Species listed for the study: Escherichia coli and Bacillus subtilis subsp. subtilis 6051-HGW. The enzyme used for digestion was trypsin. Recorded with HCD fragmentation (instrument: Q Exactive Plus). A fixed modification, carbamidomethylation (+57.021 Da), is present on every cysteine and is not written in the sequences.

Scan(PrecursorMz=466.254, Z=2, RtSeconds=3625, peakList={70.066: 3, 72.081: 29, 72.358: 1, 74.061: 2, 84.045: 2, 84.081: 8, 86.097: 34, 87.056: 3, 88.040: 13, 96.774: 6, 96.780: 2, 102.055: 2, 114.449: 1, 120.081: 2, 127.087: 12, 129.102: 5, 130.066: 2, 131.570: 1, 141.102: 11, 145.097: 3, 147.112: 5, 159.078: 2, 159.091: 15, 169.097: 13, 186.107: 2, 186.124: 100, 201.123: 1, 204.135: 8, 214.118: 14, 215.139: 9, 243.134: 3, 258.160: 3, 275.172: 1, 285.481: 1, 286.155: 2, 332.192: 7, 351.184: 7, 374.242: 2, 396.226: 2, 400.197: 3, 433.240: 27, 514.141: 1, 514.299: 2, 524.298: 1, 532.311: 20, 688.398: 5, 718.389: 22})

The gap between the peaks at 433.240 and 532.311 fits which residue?
It works out to 99.071, which fits valine (V) (residue mass 99.068).

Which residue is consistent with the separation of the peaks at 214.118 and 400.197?
It works out to 186.079, which fits tryptophan (W) (residue mass 186.079).

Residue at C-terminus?
K = lysine.

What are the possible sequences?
{"NVWVTGAGK": "almost certain"}

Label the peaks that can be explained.
- 186.124: a2
- 72.081: imm(V)
- 433.240: y5
- 718.389: y7
- 532.311: y6
- 159.091: imm(W)
- 214.118: b2
- 84.081: imm(K-NH3)
- 204.135: y2
- 332.192: y4
- 351.184: y7-NH3 2+
- 129.102: y1-H2O
- 147.112: y1
- 87.056: a1
- 400.197: b3
- 258.160: int(VW-CO)
- 286.155: int(VW)
- 74.061: imm(T)
- 514.299: y6-H2O
- 201.123: int(VT)
- 275.172: y3

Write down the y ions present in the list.
y1, y2, y3, y4, y5, y6 and y7.

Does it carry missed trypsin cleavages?
There are none.

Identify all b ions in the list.
b2 and b3.